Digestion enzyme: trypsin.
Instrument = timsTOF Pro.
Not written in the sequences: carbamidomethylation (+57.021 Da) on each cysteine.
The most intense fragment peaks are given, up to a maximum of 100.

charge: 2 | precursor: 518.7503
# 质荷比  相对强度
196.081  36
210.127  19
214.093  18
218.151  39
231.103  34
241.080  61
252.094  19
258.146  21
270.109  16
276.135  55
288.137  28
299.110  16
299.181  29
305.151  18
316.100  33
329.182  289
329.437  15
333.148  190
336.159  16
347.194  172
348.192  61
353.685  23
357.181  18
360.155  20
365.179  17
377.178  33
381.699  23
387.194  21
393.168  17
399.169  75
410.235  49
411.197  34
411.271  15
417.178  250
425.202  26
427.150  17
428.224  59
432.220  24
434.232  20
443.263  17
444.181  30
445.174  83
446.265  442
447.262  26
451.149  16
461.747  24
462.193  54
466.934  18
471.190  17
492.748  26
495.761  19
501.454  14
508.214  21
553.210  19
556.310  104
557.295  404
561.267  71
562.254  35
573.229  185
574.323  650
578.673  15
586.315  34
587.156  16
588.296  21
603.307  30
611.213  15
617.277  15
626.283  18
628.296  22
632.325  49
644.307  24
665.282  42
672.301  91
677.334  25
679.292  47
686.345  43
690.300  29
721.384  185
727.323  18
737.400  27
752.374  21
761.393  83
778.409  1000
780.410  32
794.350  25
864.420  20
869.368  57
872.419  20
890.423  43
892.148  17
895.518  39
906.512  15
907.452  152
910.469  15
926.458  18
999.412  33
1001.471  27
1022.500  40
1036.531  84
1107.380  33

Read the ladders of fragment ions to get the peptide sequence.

From precursor m/z 518.7503 and charge 2+, the neutral mass comes to 1035.486 Da.

y-ion series, C-terminus onward, starting at 19.018 (water plus a proton):
y2 218.151: +199.133 = a mass that would fit A + K
y3 347.194: +129.043 = E
y4 446.265: +99.071 = V
y5 574.323: +128.058 = Q
y6 721.384: +147.061 = F
y7 778.409: +57.025 = G
y8 907.452: +129.043 = E
Gap from the last y ion to MH+: 129.04 = E

What the steps support is EEGFQVE<199.133>; they leave the rest open.

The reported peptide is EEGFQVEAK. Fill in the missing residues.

AK accounts for the 199.133 gap (calc. 199.132).
Calculated mass 1035.487 Da; observed 1035.486 Da.

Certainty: 99%
Peak identities:
y2+	218.151
b2-H2O+	241.080
FQ internal	276.135
y3-H2O+	329.182
y3+	347.194
b4-H2O+	445.174
y4+	446.265
y5-H2O+	556.310
y5-NH3+	557.295
b5-H2O+	573.229
y5+	574.323
b6-H2O+	672.301
b6+	690.300
y6+	721.384
y7-NH3+	761.393
y7+	778.409
y8-NH3+	890.423
y8+	907.452